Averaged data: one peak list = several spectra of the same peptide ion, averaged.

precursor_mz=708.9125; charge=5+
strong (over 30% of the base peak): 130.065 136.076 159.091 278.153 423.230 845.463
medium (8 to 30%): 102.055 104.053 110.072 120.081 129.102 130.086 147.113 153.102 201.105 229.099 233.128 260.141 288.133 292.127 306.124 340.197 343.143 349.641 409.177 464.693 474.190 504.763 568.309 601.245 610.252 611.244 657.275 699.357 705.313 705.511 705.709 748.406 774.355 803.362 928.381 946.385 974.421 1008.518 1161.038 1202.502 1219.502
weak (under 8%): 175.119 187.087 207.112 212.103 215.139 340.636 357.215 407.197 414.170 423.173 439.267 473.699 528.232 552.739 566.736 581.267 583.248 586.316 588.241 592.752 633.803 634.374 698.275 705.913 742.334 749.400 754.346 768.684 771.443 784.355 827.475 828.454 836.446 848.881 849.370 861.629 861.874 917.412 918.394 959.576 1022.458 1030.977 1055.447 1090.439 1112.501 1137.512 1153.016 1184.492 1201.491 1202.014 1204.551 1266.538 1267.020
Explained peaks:
- 147.113: y1 +K
- 278.153: y2 +M
- 407.197: y3 +E
- 748.406: y6 +NKV
- 845.463: y7 +P
- 423.230: y7++
- 1008.518: y8 +Y
- 504.763: y8++
- 633.803: y10++ +EE
- 784.355: y12++ +WD
- 848.881: y13++ +E
- 917.412: y14++ +H
- 742.334: y17+++ +YLN[Deamidated]
- 229.099: b2 +PM
- 343.143: b3 +N
- 474.190: b4 +M
- 611.244: b5 +H
- 306.124: b5++
- 698.275: b6 +S
- 349.641: b6++
- 423.173: b7++ +F
- 946.385: b8 +T
- 473.699: b8++
- 566.736: b9++ +W
- 1219.502: b10 +S
- 610.252: b10++
- 1202.502: b19++
- 1267.020: b20++ +E
- 129.102: y1-H2O
- 130.086: y1-NH3
- 260.141: y2-H2O
- 1022.458: y16-H2O++
- 1153.016: y18-NH3++
- 340.636: b6-H2O++
- 414.170: b7-H2O++
- 928.381: b8-H2O
- 464.693: b8-H2O++
- 1201.491: b10-H2O
- 601.245: b10-H2O++
- 201.105: a2
- 583.248: a5
- 918.394: a8
- 705.313: prec-H2O^5
- 705.511: prec-NH3^5
- 212.103: PN internal
- 288.133: TW internal
- 340.197: PNK internal
- 357.215: KVE internal
- 439.267: PNKV internal
- 568.309: PNKVE internal
- 699.357: PNKVEM internal
- 102.055: imm(E)
- 104.053: imm(M)
- 110.072: imm(H)
- 120.081: imm(F)
- 136.076: imm(Y)
- 159.091: imm(W)
- 705.709: prec-NH3^5 isotope
- 705.913: prec-NH3^5 2nd isotope
- 749.400: y6 isotope
- 849.370: y13++ isotope
Putative peptide: PMNMHSFTWSPYLN[Deamidated]HEWDEEYPNKVEMK
Confidence: almost certain
PTMs: deamidation on N14
Chemical formula: C160H222N38O48S3
Calculated mass: 3539.5261 Da
From protein: 2-oxoglutarate dehydrogenase E1 component (sucA, P0AFG3)
Order not fixed by the main ion series: P1-M2, Y12-N14, W17-D18, N23-V25

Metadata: Source species: Escherichia coli. The fragments were produced by HCD.